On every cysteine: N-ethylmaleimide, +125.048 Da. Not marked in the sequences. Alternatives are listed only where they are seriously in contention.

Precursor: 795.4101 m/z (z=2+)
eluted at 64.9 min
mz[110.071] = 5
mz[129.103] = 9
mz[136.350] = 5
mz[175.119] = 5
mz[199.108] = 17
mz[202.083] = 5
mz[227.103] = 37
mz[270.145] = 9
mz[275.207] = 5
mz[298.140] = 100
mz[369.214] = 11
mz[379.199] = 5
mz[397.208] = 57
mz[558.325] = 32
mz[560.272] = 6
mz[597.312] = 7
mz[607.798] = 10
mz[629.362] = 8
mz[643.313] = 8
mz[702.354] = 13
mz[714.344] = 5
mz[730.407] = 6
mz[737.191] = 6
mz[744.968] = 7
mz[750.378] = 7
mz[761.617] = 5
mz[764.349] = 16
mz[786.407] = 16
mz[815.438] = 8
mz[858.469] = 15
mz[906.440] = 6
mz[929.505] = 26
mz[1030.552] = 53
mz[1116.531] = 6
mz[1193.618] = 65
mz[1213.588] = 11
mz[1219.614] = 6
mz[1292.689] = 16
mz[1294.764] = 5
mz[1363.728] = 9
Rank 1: [Delta:H(2)C(2)]-EAAVYTAQTAPGEKK, probability 0.90
Mass error: -2.5 ppm | Matched intensity: 81% | Bonds covered: 10 of 14 | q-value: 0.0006
Fragment annotation: 129.103 = y1-18; 199.108 = a2; 227.103 = b2; 270.145 = a3; 275.207 = y2; 298.140 = b3; 369.214 = a4; 379.199 = b4-18; 397.208 = b4; 558.325 = y5; 560.272 = b5; 597.312 = y11^2; 629.362 = y6; 643.313 = b6-18; 714.344 = b7-18; 730.407 = y7; 786.407 = parent-18^2; 858.469 = y8; 929.505 = y9; 1030.552 = y10; 1193.618 = y11; 1292.689 = y12; 1363.728 = y13

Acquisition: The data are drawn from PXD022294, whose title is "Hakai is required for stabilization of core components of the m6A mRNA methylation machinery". Organism of origin: Drosophila melanogaster. The sample: strain: S2R+; material: cells; genotype: control knockdown (lacZ dsRNA). The protease here was trypsin. Setup: Q Exactive Plus, HCD.